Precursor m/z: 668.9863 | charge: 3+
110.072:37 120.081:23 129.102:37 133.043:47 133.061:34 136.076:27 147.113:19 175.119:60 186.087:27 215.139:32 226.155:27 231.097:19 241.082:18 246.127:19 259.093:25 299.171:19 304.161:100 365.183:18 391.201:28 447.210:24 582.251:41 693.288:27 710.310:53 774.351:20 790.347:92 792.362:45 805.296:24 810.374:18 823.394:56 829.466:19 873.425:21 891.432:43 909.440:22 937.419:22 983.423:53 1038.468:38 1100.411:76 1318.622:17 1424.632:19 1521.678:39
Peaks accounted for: 175.119 = y(1) | 304.161 = y(2) | 582.251 = y(4) | 710.310 = y(5) | 823.394 = y(6) | 983.423 = y(7) | 810.374 = b(8) | 909.440 = b(9) | 693.288 = y(5)-NH3 | 792.362 = b(8)-H2O | 891.432 = b(9)-H2O | 215.139 = a(2) | 186.087 = int QG | 299.171 = int LQG | 110.072 = H immonium | 133.043 = C(cam) immonium | 136.076 = Y immonium
Proposed peptides:
1. ELQGHTGSVLC[Carbamidomethyl]LQYDER, 99%
PTMs: carbamidomethylation on C11
Precursor mass error: -0.0 ppm
Backbone bonds with an ion: 8 of 16
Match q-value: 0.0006
Measured neutral mass: 2003.937 Da

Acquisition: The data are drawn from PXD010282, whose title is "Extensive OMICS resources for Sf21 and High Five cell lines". Species in the dataset: Spodoptera frugiperda and Trichoplusia ni. Conditions of this sample: strain: Sf21; material: cells; extract: tryptic peptides, high pH reversed-phase prefractionated; method: MaxQuant Andromeda peak list, HCD FTMS. Digestion was done with trypsin. Fragments with a clear isotope pattern were recalculated as singly charged ions.